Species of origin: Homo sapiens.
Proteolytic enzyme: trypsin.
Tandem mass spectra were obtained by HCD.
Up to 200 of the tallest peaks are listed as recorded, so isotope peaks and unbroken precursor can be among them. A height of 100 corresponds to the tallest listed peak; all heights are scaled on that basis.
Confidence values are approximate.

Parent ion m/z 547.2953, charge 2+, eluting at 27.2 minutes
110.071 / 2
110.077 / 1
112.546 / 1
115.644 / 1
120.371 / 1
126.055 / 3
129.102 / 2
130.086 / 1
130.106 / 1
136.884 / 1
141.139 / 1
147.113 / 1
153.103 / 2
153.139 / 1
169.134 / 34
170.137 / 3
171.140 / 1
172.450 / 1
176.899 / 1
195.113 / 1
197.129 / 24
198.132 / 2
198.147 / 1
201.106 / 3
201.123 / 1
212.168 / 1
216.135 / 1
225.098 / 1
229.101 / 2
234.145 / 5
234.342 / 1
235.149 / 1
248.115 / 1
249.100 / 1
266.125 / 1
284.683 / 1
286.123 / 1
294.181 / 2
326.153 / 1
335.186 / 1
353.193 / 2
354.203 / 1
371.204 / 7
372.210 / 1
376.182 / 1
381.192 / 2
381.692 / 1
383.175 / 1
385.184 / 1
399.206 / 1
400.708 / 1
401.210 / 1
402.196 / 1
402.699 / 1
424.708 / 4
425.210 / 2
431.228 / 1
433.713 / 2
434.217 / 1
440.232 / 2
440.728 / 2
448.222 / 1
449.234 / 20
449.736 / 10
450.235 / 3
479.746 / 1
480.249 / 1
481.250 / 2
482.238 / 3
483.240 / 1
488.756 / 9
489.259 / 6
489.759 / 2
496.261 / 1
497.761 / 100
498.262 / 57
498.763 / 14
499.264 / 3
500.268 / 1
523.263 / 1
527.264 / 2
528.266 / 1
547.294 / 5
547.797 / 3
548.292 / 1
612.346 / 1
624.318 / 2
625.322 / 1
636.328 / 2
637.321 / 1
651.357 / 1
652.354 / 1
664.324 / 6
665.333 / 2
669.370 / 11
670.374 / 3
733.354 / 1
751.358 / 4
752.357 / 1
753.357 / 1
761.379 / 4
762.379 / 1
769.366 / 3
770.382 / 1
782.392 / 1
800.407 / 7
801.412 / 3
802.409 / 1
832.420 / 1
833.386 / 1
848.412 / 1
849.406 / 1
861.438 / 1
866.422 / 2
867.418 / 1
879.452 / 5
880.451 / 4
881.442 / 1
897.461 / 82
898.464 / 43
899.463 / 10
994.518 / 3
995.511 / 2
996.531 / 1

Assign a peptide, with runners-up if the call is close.
VPPMGIQHSK, high

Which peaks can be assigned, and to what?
{"110.071": "Imm-H", "129.102": "y1-H2O", "130.086": "y1-NH3", "130.106": "y1-H2O M+1", "147.113": "y1", "169.134": "a2", "170.137": "a2 M+1", "171.140": "a2 M+2", "195.113": "int(PP)", "197.129": "b2", "198.132": "b2 M+1", "201.106": "int(PM-CO)", "216.135": "y2-H2O", "225.098": "int(HS)", "229.101": "int(PM)", "234.145": "y2", "235.149": "y2 M+1", "266.125": "int(QH)", "286.123": "int(PMG)", "294.181": "b3", "326.153": "int(PPM)", "335.186": "y6++", "353.193": "y3-H2O", "371.204": "y3", "372.210": "y3 M+1", "383.175": "int(PPMG)", "399.206": "int(PMGI)", "400.708": "y7++", "401.210": "y7++ M+1", "440.232": "y8-H2O++", "449.234": "y8++", "449.736": "y8++ M+1", "450.235": "y8++ M+2", "481.250": "y4-H2O", "488.756": "y9-H2O++", "489.259": "y9-H2O++ M+1", "489.759": "y9-H2O++ M+2", "496.261": "int(PPMGI)", "497.761": "y9++", "498.262": "y9++ M+1", "498.763": "y9++ M+2", "499.264": "y9++ M+3", "527.264": "int(PMGIQ)", "528.266": "int(PMGIQ) M+1", "547.294": "precursor++", "547.797": "precursor++ M+1", "612.346": "y5", "624.318": "int(PPMGIQ)", "625.322": "int(PPMGIQ) M+1", "651.357": "y6-H2O", "664.324": "int(PMGIQH)", "665.333": "int(PMGIQH) M+1", "669.370": "y6", "670.374": "y6 M+1", "782.392": "y7-H2O", "800.407": "y7", "801.412": "y7 M+1", "802.409": "y7 M+2", "879.452": "y8-H2O", "880.451": "y8-H2O M+1", "897.461": "y8", "898.464": "y8 M+1", "899.463": "y8 M+2", "994.518": "y9"}

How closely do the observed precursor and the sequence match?
Taking 547.2948 as the calculated m/z, the error equals +1.0 ppm.